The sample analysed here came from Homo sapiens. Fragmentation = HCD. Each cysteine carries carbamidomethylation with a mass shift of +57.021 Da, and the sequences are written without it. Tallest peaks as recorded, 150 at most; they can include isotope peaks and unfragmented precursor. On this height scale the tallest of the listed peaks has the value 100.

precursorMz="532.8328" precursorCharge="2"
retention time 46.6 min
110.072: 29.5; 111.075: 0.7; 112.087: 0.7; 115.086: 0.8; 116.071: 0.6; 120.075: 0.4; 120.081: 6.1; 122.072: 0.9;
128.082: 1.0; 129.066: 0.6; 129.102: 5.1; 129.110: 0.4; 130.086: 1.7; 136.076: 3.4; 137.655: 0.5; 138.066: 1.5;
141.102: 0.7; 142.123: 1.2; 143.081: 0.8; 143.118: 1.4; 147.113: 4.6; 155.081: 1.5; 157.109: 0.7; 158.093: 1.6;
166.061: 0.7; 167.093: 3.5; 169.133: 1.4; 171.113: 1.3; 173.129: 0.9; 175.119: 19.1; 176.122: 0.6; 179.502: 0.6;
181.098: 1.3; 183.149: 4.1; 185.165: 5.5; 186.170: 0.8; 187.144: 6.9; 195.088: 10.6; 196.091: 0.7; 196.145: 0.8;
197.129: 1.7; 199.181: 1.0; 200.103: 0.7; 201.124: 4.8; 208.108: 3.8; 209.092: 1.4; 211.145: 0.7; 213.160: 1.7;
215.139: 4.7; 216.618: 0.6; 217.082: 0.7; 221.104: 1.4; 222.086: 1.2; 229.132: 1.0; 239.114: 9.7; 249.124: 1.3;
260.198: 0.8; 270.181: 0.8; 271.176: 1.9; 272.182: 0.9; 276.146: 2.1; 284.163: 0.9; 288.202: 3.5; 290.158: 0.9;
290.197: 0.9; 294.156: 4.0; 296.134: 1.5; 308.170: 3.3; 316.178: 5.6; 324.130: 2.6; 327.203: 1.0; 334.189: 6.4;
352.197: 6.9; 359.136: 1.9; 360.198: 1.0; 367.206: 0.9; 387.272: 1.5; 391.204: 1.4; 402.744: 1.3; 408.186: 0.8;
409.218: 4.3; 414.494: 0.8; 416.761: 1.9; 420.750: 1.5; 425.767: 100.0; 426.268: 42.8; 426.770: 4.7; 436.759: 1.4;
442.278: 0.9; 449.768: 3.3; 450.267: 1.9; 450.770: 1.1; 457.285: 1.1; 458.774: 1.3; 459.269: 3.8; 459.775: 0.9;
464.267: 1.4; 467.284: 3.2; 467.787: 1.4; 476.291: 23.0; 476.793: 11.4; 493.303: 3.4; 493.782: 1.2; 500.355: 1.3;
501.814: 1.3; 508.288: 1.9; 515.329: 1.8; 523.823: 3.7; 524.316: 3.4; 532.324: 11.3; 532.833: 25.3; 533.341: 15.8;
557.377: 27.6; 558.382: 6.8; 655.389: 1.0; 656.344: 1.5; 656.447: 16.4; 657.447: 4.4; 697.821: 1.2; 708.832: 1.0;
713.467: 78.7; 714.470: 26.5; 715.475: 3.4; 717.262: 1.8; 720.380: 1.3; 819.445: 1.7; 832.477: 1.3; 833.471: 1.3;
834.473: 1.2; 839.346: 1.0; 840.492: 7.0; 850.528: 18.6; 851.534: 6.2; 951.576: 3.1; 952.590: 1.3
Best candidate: ITHGVGLVLR
Posterior probability: 0.99
Elemental formula: C48H85N15O12; Monoisotopic mass: 1063.6502 Da; Explained intensity: 77%; Backbone bonds with an ion: 9 of 9; Taxon: Homo sapiens; Neutral mass: 1063.651 Da; Residues the ladder does not order: none
Assigned peaks:
ion	m/z
y8++	425.767
y7	713.467
y8++ 13C	426.268
imm. H	110.072
y5	557.377
y7 13C	714.470
parent++	532.833
y9++	476.291
y1	175.119
y8	850.528
y6	656.447
y9++ 13C	476.793
internal HG	195.088
internal TH	239.114
a2	187.144
b3	352.197
y5 13C	558.382
b3-H2O	334.189
y8 13C	851.534
internal LV-CO	185.165
y8++ 13C2	426.770
b2	215.139
y6 13C	657.447
b4	409.218
internal HGV	294.156
parent-H2O++	523.823
y2	288.202
internal HG-CO	167.093
y7 13C2	715.475
parent-NH3++	524.316
y9-H2O++	467.284
y9	951.576
b5	508.288
y2-NH3	271.176
b2-H2O	197.129
internal LV	213.160
y1-NH3	158.093
y3	387.272
internal THG	296.134
internal TH-H2O	221.104
internal GL-CO	143.118
y9-H2O++ 13C	467.787
y4	500.355
internal GL	171.113
internal GVGL	327.203
internal VGL	270.181
internal LV-CO 13C	186.170
imm. R-NH3	112.087
imm. H 13C	111.075
y1-H2O	157.109
internal HG 13C	196.091
y1 13C	176.122